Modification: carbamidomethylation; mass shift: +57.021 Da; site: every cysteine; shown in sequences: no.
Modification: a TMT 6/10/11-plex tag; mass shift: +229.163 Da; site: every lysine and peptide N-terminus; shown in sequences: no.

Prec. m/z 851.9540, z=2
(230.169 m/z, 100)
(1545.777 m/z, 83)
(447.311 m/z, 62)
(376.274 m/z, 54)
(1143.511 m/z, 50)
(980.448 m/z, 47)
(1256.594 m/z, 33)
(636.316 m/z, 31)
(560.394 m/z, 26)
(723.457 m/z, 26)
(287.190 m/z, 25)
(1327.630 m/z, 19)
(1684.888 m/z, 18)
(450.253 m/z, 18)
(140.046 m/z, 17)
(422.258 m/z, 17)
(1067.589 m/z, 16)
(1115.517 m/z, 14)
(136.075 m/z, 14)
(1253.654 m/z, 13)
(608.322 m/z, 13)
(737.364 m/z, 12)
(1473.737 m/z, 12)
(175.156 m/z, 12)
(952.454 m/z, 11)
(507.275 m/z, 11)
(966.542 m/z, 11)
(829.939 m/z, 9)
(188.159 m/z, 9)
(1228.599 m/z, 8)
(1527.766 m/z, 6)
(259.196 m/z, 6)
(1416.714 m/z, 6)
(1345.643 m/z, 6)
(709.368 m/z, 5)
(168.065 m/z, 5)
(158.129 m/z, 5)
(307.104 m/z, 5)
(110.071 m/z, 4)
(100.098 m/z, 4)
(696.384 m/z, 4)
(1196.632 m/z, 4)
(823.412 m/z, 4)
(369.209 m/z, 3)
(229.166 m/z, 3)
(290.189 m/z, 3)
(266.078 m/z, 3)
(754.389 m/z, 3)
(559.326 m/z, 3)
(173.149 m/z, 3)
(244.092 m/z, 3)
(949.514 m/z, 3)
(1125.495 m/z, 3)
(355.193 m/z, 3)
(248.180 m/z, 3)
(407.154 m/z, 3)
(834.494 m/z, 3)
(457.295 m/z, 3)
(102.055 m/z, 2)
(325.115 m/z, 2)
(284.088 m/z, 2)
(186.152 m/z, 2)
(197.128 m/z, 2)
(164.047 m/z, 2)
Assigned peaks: 376.27: y1 +K; 447.31: y2 +A; 560.39: y3 +I; 723.46: y4 +Y; 966.54: y6 +NE; 1067.59: y7 +T; 1196.63: y8 +E; 1253.65: y9 +G; 1416.71: y10 +Y; 287.19: b1 +G; 450.25: b2 +Y; 507.28: b3 +G; 636.32: b4 +E; 737.36: b5 +T; 980.45: b7 +NE; 1143.51: b8 +Y; 1256.59: b9 +I; 1327.63: b10 +A; 834.49: y5-H2O; 949.51: y6-NH3; 1125.50: b8-H2O; 259.20: a1; 422.26: a2; 608.32: a4; 709.37: a5; 952.45: a7; 1115.52: a8; 1228.60: a9; 244.09: int NE; 407.15: int NEY; 102.06: immonium E; 136.08: immonium Y; 230.17: cleaved tag
Ranked matches: {"GYGETNEYIAK": 0.99}
Formula: C71[13C]8H121N15[15N]2O24
Precursor mass error: -2.6 ppm
Intensity explained: 73%
Backbone bonds with an ion: 9 of 10
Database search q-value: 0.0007
Protein: Uncharacterized protein (NEMVEDRAFT_v1g204045, A7RYK3)
Taxon: Nematostella vectensis
Order not shown by the fragments: N6-E7

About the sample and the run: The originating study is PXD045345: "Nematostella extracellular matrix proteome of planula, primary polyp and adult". Species sampled: Nematostella vectensis. Cleavage enzyme: trypsin. These spectra were measured on Q Exactive.